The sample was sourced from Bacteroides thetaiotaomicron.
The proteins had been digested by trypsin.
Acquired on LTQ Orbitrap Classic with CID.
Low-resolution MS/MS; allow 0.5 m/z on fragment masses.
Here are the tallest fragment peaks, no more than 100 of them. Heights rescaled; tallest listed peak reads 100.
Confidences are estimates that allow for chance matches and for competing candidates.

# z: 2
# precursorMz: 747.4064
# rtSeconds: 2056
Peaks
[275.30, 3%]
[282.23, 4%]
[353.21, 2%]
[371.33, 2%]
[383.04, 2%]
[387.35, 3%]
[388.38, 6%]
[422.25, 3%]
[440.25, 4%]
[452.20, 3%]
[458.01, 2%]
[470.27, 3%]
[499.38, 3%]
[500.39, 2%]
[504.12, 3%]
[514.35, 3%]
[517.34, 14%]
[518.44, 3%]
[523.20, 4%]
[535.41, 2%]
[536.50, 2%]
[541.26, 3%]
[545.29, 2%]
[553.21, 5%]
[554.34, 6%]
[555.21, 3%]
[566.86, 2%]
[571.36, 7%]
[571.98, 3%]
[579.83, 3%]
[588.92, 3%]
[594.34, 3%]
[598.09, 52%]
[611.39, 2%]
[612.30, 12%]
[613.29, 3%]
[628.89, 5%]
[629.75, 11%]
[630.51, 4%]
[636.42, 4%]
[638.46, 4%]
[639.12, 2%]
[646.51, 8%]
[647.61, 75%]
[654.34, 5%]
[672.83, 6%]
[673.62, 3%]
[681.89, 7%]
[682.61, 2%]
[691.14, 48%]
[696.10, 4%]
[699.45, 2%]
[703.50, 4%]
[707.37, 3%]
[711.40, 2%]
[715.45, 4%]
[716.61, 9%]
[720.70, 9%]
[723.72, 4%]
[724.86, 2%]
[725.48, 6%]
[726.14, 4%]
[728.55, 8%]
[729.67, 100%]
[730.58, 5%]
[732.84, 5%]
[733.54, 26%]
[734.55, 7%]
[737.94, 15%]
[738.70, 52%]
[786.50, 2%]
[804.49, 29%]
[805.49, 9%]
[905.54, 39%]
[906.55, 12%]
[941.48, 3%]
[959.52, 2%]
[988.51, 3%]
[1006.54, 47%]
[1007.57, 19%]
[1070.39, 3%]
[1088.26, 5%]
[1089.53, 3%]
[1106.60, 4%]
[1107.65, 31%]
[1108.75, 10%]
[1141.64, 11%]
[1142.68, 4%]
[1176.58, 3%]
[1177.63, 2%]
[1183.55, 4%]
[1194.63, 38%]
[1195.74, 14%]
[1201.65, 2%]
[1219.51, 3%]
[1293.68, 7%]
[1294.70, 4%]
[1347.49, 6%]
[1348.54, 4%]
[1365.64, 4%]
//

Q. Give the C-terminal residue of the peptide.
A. Lysine (K)

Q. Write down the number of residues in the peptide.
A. Residue count: 14.

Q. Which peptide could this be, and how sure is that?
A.
1. ISVSTTTASEELKK - 99%

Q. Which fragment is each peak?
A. y2 +KK at 275.30 | y3 +L at 388.38 | y4 +E at 517.34 | y5 +E at 646.51 | y6 +S at 733.54 | y7 +A at 804.49 | y8 +T at 905.54 | y9 +T at 1006.54 | y10 +T at 1107.65 | y11 +S at 1194.63 | y11 2+ at 598.09 | y12 +V at 1293.68 | y12 2+ at 647.61 | y13 2+ +S at 691.14 | b4 at 387.35 | b11 at 1106.60 | y3-NH3 at 371.33 | y4-H2O at 499.38 | y6-H2O at 715.45 | y7-H2O at 786.50 | y9-H2O at 988.51 | y11-H2O at 1176.58 | b3-H2O at 282.23 | b5-H2O at 470.27 | b6-H2O at 571.36 | b10-H2O at 959.52 | b12-H2O at 1201.65 | p-H2O 2+ at 738.70 | y4 M+1 at 518.44 | y6 M+1 at 734.55 | y7 M+1 at 805.49 | y8 M+1 at 906.55 | y9 M+1 at 1007.57 | y10 M+1 at 1108.75 | y11 M+1 at 1195.74 | y12 M+1 at 1294.70

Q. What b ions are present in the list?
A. b4 and b11.

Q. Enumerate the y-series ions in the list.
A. y2, y3, y4, y5, y6, y7, y8, y9, y10, y11, y12 and y13.

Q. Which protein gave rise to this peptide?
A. Uncharacterized protein (GAN93_04560, A0A7J5JU15), residues 69 to 82; the same sequence is also encoded elsewhere (other genes: 2).